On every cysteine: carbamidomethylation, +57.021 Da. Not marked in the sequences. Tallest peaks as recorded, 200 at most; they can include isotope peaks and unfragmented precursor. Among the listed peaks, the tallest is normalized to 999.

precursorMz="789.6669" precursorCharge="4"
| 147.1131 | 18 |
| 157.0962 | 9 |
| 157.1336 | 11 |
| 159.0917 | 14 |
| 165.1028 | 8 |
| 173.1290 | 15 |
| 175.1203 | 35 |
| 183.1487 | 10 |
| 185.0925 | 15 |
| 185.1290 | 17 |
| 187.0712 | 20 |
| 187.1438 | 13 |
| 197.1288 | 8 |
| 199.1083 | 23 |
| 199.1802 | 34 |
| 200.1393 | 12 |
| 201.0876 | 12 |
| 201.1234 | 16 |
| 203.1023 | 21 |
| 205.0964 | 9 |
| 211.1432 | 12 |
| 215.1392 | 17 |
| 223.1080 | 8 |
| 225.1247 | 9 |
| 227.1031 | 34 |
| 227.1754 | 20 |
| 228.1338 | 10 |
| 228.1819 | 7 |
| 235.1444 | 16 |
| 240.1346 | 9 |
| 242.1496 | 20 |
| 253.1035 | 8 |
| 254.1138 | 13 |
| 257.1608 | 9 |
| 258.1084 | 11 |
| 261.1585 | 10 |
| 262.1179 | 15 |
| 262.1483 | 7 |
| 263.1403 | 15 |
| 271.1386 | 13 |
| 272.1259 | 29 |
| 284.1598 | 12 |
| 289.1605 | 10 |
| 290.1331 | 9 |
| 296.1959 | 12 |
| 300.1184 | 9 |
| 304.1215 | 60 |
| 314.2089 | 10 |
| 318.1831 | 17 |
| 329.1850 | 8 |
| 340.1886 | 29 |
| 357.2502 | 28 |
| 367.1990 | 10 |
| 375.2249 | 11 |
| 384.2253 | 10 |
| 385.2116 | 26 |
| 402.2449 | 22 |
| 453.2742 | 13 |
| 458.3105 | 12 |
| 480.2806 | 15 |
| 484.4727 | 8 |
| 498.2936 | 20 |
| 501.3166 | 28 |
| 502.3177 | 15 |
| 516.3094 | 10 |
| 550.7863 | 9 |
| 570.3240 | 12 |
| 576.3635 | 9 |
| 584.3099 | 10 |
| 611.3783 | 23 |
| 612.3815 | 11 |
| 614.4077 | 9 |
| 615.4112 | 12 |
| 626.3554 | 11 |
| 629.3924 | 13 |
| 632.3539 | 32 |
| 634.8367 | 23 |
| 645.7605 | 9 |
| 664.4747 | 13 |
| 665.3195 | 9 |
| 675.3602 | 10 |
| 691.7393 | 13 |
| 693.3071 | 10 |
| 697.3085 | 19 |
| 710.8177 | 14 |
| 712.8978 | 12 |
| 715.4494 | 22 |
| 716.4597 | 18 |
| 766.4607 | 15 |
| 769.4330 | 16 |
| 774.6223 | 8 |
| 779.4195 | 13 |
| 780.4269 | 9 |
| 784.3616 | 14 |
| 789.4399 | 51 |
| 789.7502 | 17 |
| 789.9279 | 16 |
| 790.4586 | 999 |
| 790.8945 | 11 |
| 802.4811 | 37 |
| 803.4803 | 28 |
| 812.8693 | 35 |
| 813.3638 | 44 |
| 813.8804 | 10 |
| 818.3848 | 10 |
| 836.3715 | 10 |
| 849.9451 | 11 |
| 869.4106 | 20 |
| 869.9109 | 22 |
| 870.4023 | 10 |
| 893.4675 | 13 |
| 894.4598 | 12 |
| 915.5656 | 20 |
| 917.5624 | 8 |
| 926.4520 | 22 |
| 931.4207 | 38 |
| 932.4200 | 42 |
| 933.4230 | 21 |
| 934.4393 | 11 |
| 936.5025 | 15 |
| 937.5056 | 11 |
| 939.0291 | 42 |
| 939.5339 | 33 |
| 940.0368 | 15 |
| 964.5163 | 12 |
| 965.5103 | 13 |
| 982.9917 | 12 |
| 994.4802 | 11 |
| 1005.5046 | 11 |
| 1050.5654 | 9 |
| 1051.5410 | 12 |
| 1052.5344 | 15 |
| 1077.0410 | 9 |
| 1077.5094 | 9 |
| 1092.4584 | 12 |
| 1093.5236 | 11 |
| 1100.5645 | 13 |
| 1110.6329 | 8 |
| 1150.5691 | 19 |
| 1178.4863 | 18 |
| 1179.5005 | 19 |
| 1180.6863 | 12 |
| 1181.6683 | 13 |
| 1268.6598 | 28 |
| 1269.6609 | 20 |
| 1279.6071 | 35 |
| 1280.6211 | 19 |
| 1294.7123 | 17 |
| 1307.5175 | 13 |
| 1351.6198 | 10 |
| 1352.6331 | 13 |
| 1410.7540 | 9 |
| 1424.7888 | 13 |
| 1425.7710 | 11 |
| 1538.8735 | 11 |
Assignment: FRTLNFNAEGEPELLMLANWRPAQPLK (high, 90%)
Molecular formula: C144H223N39O39S
Calculated monoisotopic mass: 3154.6386 Da
Mass error: -0.0 ppm
Explained intensity: 10%
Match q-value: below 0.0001
Measured neutral mass: 3154.638 Da
Stretches of unproven order: F1-N5, A8-G10, P12-L14, M16-N19, W20-Q24, P25-L26
Ions assigned:
147.11	y1
357.25	y3
498.29	y8^2
1424.79	y12
712.90	y12^2
769.43	y13^2
939.03	y16^2
626.36	y16^3
632.35	b5
779.42	b6
893.47	b7
1150.57	b10
1279.61	b11
159.09	imm W
780.43	b6 13C
939.53	y16^2 13C
940.04	y16^2 13C2
1280.62	b11 13C
Likely co-fragmented peptide: KPLVIIAEDVDGEALSTLVLNR, charge 3, m/z 789.12; its peaks: y1 175.12, y2 289.16, y3 402.24, y4 501.32, b6 664.47, y6 715.45, y7 802.48, y8 915.57

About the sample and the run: Organism of origin: Bos taurus. Sample details: material: anterior pituitary; time: 21 weeks of age. The protein sample was treated with trypsin for digestion. The mass spectrometer used was Q Exactive HF, with HCD as the fragmentation method.